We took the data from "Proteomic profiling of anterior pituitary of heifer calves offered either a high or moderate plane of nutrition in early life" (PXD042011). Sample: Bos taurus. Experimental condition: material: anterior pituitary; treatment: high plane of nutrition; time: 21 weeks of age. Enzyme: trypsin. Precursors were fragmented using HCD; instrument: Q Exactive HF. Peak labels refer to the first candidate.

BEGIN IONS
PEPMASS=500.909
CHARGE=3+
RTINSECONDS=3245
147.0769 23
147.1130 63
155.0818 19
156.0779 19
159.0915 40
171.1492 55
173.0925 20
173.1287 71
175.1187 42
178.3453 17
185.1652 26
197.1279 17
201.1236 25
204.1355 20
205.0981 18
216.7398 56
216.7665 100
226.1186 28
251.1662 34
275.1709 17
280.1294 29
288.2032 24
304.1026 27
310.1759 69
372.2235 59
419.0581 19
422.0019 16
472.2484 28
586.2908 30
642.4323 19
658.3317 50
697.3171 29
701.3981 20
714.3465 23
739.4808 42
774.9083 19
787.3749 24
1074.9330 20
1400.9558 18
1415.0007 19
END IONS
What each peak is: 147.08 (y2-NH3²⁺); 147.11 (y1); 159.09 (W immonium); 173.13 (a2); 201.12 (b2); 310.18 (y2); 472.25 (b4); 586.29 (y4); 658.33 (b5); 697.32 (y5-NH3); 714.35 (y5); 787.37 (b6)
Rank 1: SLRDWEQFEYK
ID confidence: secure, 99%
PTMs: none
Elemental formula: C69H97N17O21
Calculated monoisotopic mass: 1499.7045 Da
Explained intensity: 37%
Backbone bonds with an ion: 7 of 10
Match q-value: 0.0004
Order not fixed by the main ion series: S1-L2, R3-D4, F8-E9